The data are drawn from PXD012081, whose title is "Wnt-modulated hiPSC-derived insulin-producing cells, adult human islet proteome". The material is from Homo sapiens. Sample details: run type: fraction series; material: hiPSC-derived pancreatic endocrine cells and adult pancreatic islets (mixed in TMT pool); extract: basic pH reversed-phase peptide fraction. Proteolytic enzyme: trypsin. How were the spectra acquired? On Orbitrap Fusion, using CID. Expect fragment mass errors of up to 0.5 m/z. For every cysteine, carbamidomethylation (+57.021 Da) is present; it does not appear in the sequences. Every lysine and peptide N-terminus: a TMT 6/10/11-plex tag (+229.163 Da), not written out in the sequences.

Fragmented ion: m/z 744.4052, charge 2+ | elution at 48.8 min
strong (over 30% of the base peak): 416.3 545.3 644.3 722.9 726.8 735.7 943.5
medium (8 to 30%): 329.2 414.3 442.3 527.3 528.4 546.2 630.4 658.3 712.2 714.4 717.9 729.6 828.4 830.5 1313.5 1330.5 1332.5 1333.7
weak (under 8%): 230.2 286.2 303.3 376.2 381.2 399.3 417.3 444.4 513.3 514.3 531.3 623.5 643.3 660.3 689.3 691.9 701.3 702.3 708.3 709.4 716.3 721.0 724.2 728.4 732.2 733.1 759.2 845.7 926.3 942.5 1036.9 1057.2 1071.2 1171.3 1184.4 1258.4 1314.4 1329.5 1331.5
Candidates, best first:
  SNNLAVDQLER	99%
Modifications: only the fixed ones | Formula: C59[13C]4H107N18[15N]O22 | Calculated monoisotopic mass: 1486.7943 Da | Intensity explained: 34% | Bonds covered: 3 of 10 | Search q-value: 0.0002 | From protein: ATPase family AAA domain-containing protein 2B (ATAD2B, Q9ULI0) | Residues: 1412-1422 | Organism: Homo sapiens
Peaks accounted for: y2-H2O at 286.2 | y3-H2O at 399.3 | b3-H2O or y4-H2O at 527.3 | y4 or b3 at 545.3 | a4 at 630.4 | y5-NH3 at 643.3 | b4 at 658.3 | y5 at 660.3 | a5 at 701.3 | prec-H2O^2 at 735.7 | b6 at 828.4 | y7 at 830.5 | y8 at 943.5